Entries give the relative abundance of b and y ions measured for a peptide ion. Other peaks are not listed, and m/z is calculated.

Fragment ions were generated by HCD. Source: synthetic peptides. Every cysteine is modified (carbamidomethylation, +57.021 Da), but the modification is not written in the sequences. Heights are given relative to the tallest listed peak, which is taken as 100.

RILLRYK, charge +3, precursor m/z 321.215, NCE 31
	[147.113, 12] [y1]
	[270.192, 100] [b2]
	[290.184, 3] [y4^2]
	[310.176, 12] [y2]
	[326.734, 86] [b5^2]
	[346.726, 4] [y5^2]
	[383.277, 61] [b3]
	[408.266, 11] [b6^2]
	[466.277, 24] [y3]
	[496.361, 21] [b4]
	[579.361, 40] [y4]
	[692.445, 15] [y5]

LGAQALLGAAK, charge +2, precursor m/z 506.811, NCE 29
	[147.113, 6] [y1]
	[171.113, 49] [b2]
	[218.150, 11] [y2]
	[242.150, 20] [b3]
	[289.187, 5] [y3]
	[346.208, 35] [y4]
	[370.208, 12] [b4]
	[386.240, 9] [y8^2]
	[421.758, 9] [y9^2]
	[441.246, 11] [b5]
	[450.269, 2] [y10^2]
	[459.293, 32] [y5]
	[554.330, 8] [b6]
	[572.377, 44] [y6]
	[643.414, 100] [y7]
	[667.414, 2] [b7]
	[771.472, 37] [y8]
	[795.472, 1] [b9]
	[842.509, 26] [y9]
	[899.531, 78] [y10]

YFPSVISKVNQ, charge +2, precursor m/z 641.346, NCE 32
	[147.076, 33] [y1]
	[261.119, 17] [y2]
	[311.139, 21] [b2]
	[486.280, 100] [y9^2]
	[488.283, 14] [y4]
	[559.814, 7] [y10^2]
	[575.315, 45] [y5]
	[688.399, 62] [y6]
	[787.467, 34] [y7]
	[874.499, 45] [y8]
	[971.552, 47] [y9]

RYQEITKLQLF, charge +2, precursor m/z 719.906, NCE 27
	[166.086, 23] [y1]
	[279.170, 12] [y2]
	[407.229, 15] [y3]
	[448.230, 14] [b3]
	[516.795, 38] [b8^2]
	[520.313, 6] [y4]
	[577.273, 26] [b4]
	[580.825, 97] [b9^2]
	[637.367, 100] [b10^2]
	[648.408, 7] [y5]
	[690.357, 77] [b5]
	[749.456, 7] [y6]
	[791.405, 84] [b6]
	[862.540, 6] [y7]
	[919.500, 66] [b7]
	[1032.584, 74] [b8]

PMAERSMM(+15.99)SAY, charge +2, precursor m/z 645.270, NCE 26
	[182.081, 38] [y1]
	[229.101, 30] [b2]
	[253.118, 14] [y2]
	[300.138, 9] [b3]
	[340.150, 7] [y3]
	[402.181, 4] [b7^2]
	[429.180, 4] [b4]
	[475.698, 50] [b8^2]
	[519.214, 100] [b9^2]
	[554.733, 75] [b10^2]
	[585.281, 8] [b5]
	[618.226, 1] [y5]
	[672.313, 4] [b6]
	[803.354, 17] [b7]
	[861.359, 6] [y7]
	[950.389, 25] [b8]
	[990.402, 10] [y8]
	[1037.421, 14] [b9]
	[1061.439, 60] [y9]
	[1108.458, 24] [b10]
	[1192.479, 24] [y10]

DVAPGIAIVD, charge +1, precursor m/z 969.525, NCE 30
	[215.103, 18] [b2]
	[233.113, 13] [y2]
	[286.140, 24] [b3]
	[383.193, 21] [b4]
	[417.234, 5] [y4]
	[440.214, 24] [b5]
	[553.298, 39] [b6]
	[624.335, 68] [b7]
	[684.393, 100] [y7]
	[737.419, 26] [b8]
	[755.430, 13] [y8]
	[836.488, 3] [b9]

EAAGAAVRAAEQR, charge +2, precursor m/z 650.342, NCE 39
	[175.119, 47] [y1]
	[201.087, 37] [b2]
	[272.124, 8] [b3]
	[303.178, 100] [y2]
	[329.146, 10] [b4]
	[365.701, 2] [y6^2]
	[400.183, 10] [b5]
	[432.220, 5] [y3]
	[450.754, 4] [y8^2]
	[471.220, 6] [b6]
	[486.273, 2] [y9^2]
	[499.257, 1] [b11^2]
	[503.257, 9] [y4]
	[514.783, 5] [y10^2]
	[550.302, 7] [y11^2]
	[570.288, 2] [b7]
	[574.294, 26] [y5]
	[585.821, 34] [y12^2]
	[726.389, 11] [b8]
	[730.395, 1] [y6]
	[797.426, 7] [b9]
	[868.464, 10] [b10]
	[997.506, 39] [b11]
	[1125.565, 10] [b12]

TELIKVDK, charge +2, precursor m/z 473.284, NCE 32
	[147.113, 15] [y1]
	[231.098, 100] [b2]
	[262.140, 19] [y2]
	[301.697, 1] [y5^2]
	[344.182, 26] [b3]
	[358.239, 14] [y6^2]
	[361.208, 31] [y3]
	[400.232, 3] [b7^2]
	[422.761, 8] [y7^2]
	[457.266, 4] [b4]
	[489.303, 47] [y4]
	[585.361, 2] [b5]
	[602.387, 49] [y5]
	[684.429, 3] [b6]
	[715.471, 89] [y6]
	[799.456, 4] [b7]
	[844.514, 13] [y7]

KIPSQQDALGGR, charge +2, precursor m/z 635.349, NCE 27
	[242.186, 9] [b2]
	[289.162, 2] [y3]
	[473.283, 4] [y5]
	[514.760, 100] [y10^2]
	[571.302, 10] [y11^2]
	[588.310, 2] [y6]
	[716.369, 2] [y7]
	[797.415, 1] [b7]
	[844.427, 2] [y8]
	[931.459, 3] [y9]
	[1028.512, 39] [y10]
	[1141.596, 1] [y11]

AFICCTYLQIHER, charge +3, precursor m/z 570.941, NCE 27
	[175.119, 4] [y1]
	[219.113, 37] [b2]
	[221.114, 1] [y3^2]
	[304.162, 5] [y2]
	[332.197, 6] [b3]
	[398.227, 3] [y6^2]
	[441.220, 17] [y3]
	[479.759, 4] [y7^2]
	[492.228, 1] [b4]
	[530.283, 6] [y8^2]
	[554.305, 13] [y4]
	[610.298, 32] [y9^2]
	[682.363, 16] [y5]
	[690.313, 100] [y10^2]
	[746.855, 57] [y11^2]
	[795.447, 14] [y6]
	[820.390, 2] [y12^2]
	[916.369, 1] [b7]
	[958.510, 11] [y7]
	[1059.558, 11] [y8]
	[1219.589, 10] [y9]

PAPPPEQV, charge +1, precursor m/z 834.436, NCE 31
	[169.097, 3] [b2]
	[246.145, 3] [y2]
	[266.150, 3] [b3]
	[363.203, 5] [b4]
	[472.240, 10] [y4]
	[569.293, 50] [y5]
	[666.346, 100] [y6]
	[737.383, 1] [y7]

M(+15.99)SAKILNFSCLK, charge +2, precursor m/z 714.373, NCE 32
	[147.113, 31] [y1]
	[235.075, 61] [b2]
	[260.197, 26] [y2]
	[306.112, 35] [b3]
	[387.713, 2] [b7^2]
	[420.228, 25] [y3]
	[434.207, 8] [b4]
	[461.247, 7] [b8^2]
	[507.260, 29] [y4]
	[547.291, 19] [b5]
	[561.821, 14] [y9^2]
	[597.339, 10] [y10^2]
	[640.855, 9] [y11^2]
	[654.328, 21] [y5]
	[660.375, 8] [b6]
	[768.371, 47] [y6]
	[774.418, 9] [b7]
	[881.455, 100] [y7]
	[921.486, 2] [b8]
	[994.539, 79] [y8]
	[1008.518, 6] [b9]
	[1122.634, 29] [y9]
	[1168.549, 5] [b10]
	[1193.671, 15] [y10]
	[1280.703, 6] [y11]

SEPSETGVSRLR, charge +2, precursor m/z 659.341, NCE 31
	[175.119, 13] [y1]
	[217.082, 9] [b2]
	[394.741, 9] [y7^2]
	[551.304, 100] [y10^2]